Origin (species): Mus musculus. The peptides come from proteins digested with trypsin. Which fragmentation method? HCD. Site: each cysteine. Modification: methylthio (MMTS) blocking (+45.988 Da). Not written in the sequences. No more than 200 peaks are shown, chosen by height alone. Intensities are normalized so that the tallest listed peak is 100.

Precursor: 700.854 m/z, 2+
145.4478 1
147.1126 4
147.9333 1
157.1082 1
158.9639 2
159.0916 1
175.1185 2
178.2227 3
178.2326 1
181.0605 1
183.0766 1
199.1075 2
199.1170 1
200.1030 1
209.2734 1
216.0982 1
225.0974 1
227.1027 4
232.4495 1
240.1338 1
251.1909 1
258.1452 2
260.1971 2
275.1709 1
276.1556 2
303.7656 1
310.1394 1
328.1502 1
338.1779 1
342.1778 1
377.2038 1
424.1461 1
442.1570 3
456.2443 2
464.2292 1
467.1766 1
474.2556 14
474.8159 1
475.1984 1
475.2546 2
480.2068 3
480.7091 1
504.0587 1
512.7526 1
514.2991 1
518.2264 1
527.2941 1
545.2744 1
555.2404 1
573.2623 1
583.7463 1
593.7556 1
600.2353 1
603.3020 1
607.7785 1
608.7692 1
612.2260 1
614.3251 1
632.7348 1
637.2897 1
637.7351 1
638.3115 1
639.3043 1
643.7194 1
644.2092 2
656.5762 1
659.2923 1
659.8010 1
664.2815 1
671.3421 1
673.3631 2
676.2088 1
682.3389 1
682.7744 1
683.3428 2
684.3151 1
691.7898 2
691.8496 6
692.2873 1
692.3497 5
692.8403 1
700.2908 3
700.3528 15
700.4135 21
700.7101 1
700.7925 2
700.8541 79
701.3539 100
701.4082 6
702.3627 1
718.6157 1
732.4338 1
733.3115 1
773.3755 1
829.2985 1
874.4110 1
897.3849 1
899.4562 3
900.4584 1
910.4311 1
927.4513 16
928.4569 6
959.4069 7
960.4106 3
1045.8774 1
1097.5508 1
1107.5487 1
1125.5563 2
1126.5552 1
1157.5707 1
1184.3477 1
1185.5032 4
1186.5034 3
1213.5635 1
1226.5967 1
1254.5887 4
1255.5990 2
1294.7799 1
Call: RSPSVSSPEPTEK (prob. 99%)
Modified residues: none | Bond coverage: 8 of 12 | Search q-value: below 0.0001 | Protein: Serine/arginine repetitive matrix protein 2 (Srrm2, Q8BTI8) | Order taken from the database: R1-S2, P3-V5, S7-P8
Peaks accounted for: 147.1126 (y1), 199.1075 (int(PT)), 227.1027 (int(PE)), 258.1452 (y2-H2O), 276.1556 (y2), 310.1394 (int(EPT-H2O)), 328.1502 (int(EPT)), 342.1778 (b7-H2O 2+), 377.2038 (y3), 456.2443 (y4-H2O), 464.2292 (b9 2+), 474.2556 (y4), 475.2546 (y4 13C), 512.7526 (b10 2+), 527.2941 (b5), 603.3020 (y5), 614.3251 (b6), 682.3389 (y6-H2O), 683.3428 (b7-H2O), 691.8496 (precursor-H2O 2+), 692.3497 (precursor-H2O 2+ 13C), 700.8541 (precursor 2+), 701.3539 (precursor 2+ 13C), 874.4110 (y8), 899.4562 (a9), 900.4584 (a9 13C), 910.4311 (b9-NH3), 927.4513 (b9), 928.4569 (b9 13C), 1097.5508 (a11), 1107.5487 (b11-H2O), 1125.5563 (b11), 1126.5552 (b11 13C), 1157.5707 (y11), 1226.5967 (y12-H2O), 1254.5887 (b12), 1255.5990 (b12 13C)